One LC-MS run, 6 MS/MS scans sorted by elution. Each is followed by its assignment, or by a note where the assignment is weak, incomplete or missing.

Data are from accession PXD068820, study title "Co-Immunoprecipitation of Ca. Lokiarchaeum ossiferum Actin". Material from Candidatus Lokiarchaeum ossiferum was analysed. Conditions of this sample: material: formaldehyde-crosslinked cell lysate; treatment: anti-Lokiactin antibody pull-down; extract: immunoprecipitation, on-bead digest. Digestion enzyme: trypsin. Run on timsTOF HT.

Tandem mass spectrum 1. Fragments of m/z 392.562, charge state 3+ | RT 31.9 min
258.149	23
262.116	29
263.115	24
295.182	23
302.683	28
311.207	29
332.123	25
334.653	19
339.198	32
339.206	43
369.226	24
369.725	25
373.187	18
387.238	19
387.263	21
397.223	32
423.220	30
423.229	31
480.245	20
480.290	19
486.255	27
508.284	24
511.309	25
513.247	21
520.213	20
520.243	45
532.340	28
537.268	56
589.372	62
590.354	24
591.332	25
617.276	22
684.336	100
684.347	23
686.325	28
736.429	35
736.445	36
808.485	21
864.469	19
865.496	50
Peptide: TPIGAFGGSLKK [highly likely]
Modifications: none
Formula: C54H90N14O15
Calculated monoisotopic mass: 1174.6710 Da
Bonds covered: 3 of 11
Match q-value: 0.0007
Protein's organism: Candidatus Lokiarchaeum
Interpreted peaks: 532.340 = y5, 589.372 = y6, 295.182 = y6^2+, 736.429 = y7, 480.290 = y10-H2O^2+

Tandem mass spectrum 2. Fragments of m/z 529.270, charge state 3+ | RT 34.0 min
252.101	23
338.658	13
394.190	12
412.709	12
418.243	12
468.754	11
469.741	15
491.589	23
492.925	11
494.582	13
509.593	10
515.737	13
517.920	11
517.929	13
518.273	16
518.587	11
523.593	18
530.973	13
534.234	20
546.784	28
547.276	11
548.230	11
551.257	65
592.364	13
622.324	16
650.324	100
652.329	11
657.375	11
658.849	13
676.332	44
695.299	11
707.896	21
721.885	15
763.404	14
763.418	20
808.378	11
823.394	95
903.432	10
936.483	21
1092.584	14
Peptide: NHEIGVLFEERDK [almost certain]
Modifications: none
Formula: C69H108N20O23
Calculated monoisotopic mass: 1584.7896 Da
Bonds covered: 7 of 12
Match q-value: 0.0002
Protein's organism: Candidatus Lokiarchaeum
Interpreted peaks: 418.243 = y3, 547.276 = y4, 676.332 = y5, 823.394 = y6, 936.483 = y7, 518.273 = y8^2+, 1092.584 = y9, 546.784 = y9^2+, 551.257 = b5, 650.324 = b6, 763.404 = b7, 658.849 = y11-H2O^2+, 534.234 = b5-NH3, 523.593 = precursor-NH3^3+

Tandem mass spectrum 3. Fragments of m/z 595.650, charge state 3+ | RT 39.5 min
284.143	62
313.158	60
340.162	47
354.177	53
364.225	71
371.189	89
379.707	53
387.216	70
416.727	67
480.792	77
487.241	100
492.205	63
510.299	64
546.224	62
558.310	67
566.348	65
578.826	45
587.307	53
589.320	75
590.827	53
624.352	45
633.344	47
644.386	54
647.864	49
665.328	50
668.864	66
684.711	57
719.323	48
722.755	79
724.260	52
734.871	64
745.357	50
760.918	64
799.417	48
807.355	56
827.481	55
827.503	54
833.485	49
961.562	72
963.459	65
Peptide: AYQEIYGPGQIPAHLK [about even]
Interpreted peaks: 480.792 = y9^2+, 590.827 = y11^2+, 492.205 = b4, 807.355 = b7-H2O

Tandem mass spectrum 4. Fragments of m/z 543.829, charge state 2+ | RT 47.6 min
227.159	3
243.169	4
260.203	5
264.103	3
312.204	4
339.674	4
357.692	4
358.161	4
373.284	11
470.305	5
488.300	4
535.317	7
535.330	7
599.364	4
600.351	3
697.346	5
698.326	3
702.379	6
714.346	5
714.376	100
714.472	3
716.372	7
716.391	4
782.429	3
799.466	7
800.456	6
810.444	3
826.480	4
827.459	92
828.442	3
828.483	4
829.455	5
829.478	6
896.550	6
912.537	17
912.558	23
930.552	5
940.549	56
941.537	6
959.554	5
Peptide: RISIEDLLK [almost certain]
Modifications: none
Formula: C48H87N13O15
Calculated monoisotopic mass: 1085.6445 Da
Bonds covered: 6 of 8
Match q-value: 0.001
Protein's organism: Candidatus Lokiarchaeum
Interpreted peaks: 373.284 = y3, 488.300 = y4, 930.552 = y8, 470.305 = b4, 714.376 = b6, 357.692 = b6^2+, 827.459 = b7, 940.549 = b8, 243.169 = y2-NH3, 799.466 = y7-H2O, 800.456 = y7-NH3, 912.537 = y8-H2O, 697.346 = b6-NH3, 810.444 = b7-NH3, 535.317 = precursor-NH3^2+, 358.161 = int(IED)

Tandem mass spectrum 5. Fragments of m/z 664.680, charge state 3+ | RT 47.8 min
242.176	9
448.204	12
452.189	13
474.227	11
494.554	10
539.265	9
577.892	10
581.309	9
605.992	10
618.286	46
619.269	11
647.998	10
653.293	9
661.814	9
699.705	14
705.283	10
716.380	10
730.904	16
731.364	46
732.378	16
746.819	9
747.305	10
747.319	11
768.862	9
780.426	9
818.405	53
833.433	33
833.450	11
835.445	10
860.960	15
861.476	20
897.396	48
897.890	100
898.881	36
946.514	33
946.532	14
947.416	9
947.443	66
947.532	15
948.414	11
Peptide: LKVESFEIVESIDQNNK [highly likely]
Modifications: none
Formula: C87H142N22O31
Calculated monoisotopic mass: 1991.0211 Da
Bonds covered: 6 of 16
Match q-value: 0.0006
Protein's organism: Candidatus Lokiarchaeum
Interpreted peaks: 618.286 = y5, 731.364 = y6, 818.405 = y7, 947.443 = y8, 474.227 = y8^2+, 833.433 = b7, 946.532 = b8, 947.532 = b8 isotope

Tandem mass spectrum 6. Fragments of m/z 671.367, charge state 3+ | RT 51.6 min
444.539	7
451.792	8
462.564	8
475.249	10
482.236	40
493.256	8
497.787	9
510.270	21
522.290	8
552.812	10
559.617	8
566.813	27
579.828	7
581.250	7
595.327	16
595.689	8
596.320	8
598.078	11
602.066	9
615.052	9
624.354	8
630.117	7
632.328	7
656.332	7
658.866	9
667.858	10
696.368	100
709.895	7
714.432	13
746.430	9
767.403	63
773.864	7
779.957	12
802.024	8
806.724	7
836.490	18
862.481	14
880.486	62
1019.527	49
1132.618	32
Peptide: LLQHLNNDAILATIYSGR [highly likely]
Modifications: none
Formula: C89H146N26O27
Calculated monoisotopic mass: 2011.0851 Da
Bonds covered: 6 of 17
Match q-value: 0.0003
Protein's organism: Candidatus Lokiarchaeum
Interpreted peaks: 482.236 = y4, 595.327 = y5, 696.368 = y6, 767.403 = y7, 880.486 = y8, 1019.527 = b9, 510.270 = b9^2+, 1132.618 = b10, 566.813 = b10^2+, 658.866 = b12^2+, 862.481 = y8-H2O, 493.256 = int(QHLN)